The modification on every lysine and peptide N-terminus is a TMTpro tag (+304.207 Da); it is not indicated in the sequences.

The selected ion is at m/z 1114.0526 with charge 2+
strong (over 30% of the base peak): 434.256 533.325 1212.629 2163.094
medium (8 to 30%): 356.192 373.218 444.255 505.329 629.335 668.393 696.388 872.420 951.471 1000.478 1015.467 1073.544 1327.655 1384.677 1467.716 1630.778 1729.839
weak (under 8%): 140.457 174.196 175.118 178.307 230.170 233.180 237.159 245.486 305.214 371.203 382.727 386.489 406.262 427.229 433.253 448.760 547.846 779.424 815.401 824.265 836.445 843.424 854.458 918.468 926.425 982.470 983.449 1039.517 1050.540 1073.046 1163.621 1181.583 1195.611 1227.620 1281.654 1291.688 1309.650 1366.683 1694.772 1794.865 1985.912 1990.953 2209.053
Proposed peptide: EVYM[Oxidation]GN[Deamidated]VIQGGEGQAPTR (confident)
Mods: oxidation on M4 and deamidation on N6 | Formula: C88[13C]7H152N24[15N]2O33S | Source protein: Acetyl-CoA acetyltransferase, mitochondrial (Acat1, Q8QZT1) | Location: 85-102 | Observed mass: 2226.091 Da | Order taken from the database: V7-I8, G11-E12, G13-Q14, P16-T17
Fragment matches: 175.118 (y1); 305.214 (cleaved tag); 356.192 (y3-NH3); 373.218 (y3); 406.262 (a1); 427.229 (y4-NH3); 434.256 (b1); 444.255 (y4); 505.329 (a2); 533.325 (b2); 629.335 (y6); 668.393 (a3); 696.388 (b3); 779.424 (b4-CH4SO); 815.401 (y8); 836.445 (b5-CH4SO); 843.424 (b4); 872.420 (y9); 951.471 (b6-CH4SO); 982.470 (y10-H2O); 983.449 (y10-NH3); 1000.478 (y10); 1015.467 (b6); 1050.540 (b7-CH4SO); 1163.621 (b8-CH4SO); 1195.611 (y12-NH3); 1212.629 (y12); 1227.620 (b8); 1291.688 (b9-CH4SO); 1309.650 (y13-H2O); 1327.655 (y13); 1384.677 (y14); 1467.716 (y15-CH4SO); 1630.778 (y16-CH4SO); 1694.772 (y16); 1729.839 (y17-CH4SO)

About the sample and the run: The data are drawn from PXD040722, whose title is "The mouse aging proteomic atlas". The biological material was derived from Mus musculus. Conditions of this sample: strain: C57BL/6J; genotype: wild type; mixed in run: ages 6, 15, 24 and 30 months. Protease: trypsin. The spectra were recorded on Orbitrap Fusion Lumos.